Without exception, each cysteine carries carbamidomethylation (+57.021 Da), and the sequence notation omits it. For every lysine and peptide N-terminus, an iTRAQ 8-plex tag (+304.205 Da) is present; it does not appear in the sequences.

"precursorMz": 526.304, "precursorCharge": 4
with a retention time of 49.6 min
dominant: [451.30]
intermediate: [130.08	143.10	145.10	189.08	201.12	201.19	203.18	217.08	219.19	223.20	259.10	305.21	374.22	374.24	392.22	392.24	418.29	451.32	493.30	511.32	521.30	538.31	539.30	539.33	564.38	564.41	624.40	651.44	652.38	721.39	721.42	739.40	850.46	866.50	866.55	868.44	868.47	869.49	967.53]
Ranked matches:
#1 SFISEVVGIGSASIK [almost certain, 99%]
PTMs: only the fixed ones
Backbone bonds with an ion: 10 of 14
Precursor neutral mass: 2101.187 Da
Stretches of unproven order: V7-I9, G10-A12
Annotated peaks: y1 at 451.32 | y2 at 564.41 | y3 at 651.44 | y6 at 866.55 | b1 at 392.24 | b2 at 539.30 | b3 at 652.38 | b4 at 739.40 | b5 at 868.47 | b6 at 967.53 | b2-H2O at 521.30 | b4-H2O at 721.42 | b5-H2O at 850.46 | a2 at 511.32 | a3 at 624.40 | int SE-CO at 189.08 | int IS at 201.12 | int SE at 217.08 | cleaved tag at 305.21

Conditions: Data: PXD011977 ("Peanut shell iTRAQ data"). Biological source: Arachis hypogaea. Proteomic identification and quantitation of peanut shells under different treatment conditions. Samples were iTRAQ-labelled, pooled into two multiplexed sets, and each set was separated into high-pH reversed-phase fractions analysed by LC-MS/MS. The sample: run type: fraction series; material: shell; extract: high-pH reversed-phase peptide fraction; itraq channels: mixed treatment conditions. For digestion, trypsin was used. Tandem mass spectra were obtained on TripleTOF 5600.